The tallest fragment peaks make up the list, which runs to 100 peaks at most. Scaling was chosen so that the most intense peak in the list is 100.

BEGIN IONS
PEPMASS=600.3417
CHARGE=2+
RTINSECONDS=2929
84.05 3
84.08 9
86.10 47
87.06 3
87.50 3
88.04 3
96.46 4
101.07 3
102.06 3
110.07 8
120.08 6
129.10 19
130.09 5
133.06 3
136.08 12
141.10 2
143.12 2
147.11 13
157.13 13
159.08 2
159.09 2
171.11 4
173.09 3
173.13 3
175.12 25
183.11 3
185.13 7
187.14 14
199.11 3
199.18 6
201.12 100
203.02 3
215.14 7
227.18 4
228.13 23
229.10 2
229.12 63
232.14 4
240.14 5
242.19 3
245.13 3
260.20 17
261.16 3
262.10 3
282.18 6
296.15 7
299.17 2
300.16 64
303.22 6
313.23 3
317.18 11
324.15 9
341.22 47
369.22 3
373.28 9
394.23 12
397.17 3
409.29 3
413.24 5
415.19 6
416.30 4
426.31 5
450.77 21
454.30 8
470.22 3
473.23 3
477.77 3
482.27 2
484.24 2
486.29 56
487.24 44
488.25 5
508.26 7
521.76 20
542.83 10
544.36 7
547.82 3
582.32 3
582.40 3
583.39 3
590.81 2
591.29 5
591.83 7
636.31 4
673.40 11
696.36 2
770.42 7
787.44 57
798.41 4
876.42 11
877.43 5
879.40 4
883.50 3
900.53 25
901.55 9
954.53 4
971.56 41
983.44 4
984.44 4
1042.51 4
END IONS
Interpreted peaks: y1 at 175.12; y2 at 303.22; y3 at 416.30; y4 at 544.36; y5 at 673.40; y6 at 787.44; y6(2+) at 394.23; y7 at 900.53; y7(2+) at 450.77; y8 at 971.56; y8(2+) at 486.29; y9(2+) at 542.83; b2 at 229.12; b3 at 300.16; b4 at 413.24; y6-17 at 770.42; y7-17 at 883.50; y8-17 at 954.53; y8-17(2+) at 477.77; a1 at 88.04; a2 at 201.12; precursor-17(2+) at 591.83; int(IA-28) at 157.13; int(IA) at 185.13; int(IN) at 228.13; int(LK) at 242.19; int(AIN) at 299.17; Imm-E-18 at 84.05; Imm-K-17 at 84.08; Imm-L/I at 86.10; Imm-N at 87.06; Imm-Q at 101.07; Imm-E at 102.06
Proposed sequence: DIAINEQLKR - confident
PTMs: none | Chemical formula: C51H90N16O17 | Mass error: +1.6 ppm | Cleavages seen: 9 of 9 | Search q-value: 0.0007 | Neutral mass: 1198.669 Da | Residues the ladder does not order: none

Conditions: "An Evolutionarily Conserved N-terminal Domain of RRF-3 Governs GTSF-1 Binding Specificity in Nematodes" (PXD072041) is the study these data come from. The study covers Caenorhabditis briggsae and Pristionchus pacificus. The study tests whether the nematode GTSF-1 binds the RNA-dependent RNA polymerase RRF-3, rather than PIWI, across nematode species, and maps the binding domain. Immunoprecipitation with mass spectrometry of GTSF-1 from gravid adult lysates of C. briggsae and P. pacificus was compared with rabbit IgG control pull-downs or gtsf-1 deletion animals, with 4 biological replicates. Conditions of this sample: material: whole animals (gravid adults); genotype: wild type; treatment: IgG control (rabbit IgG); time: adult; extract: immunoprecipitation. Proteins were subjected to digestion with trypsin. Instrument used: Q Exactive Plus. Fragmentation used: HCD.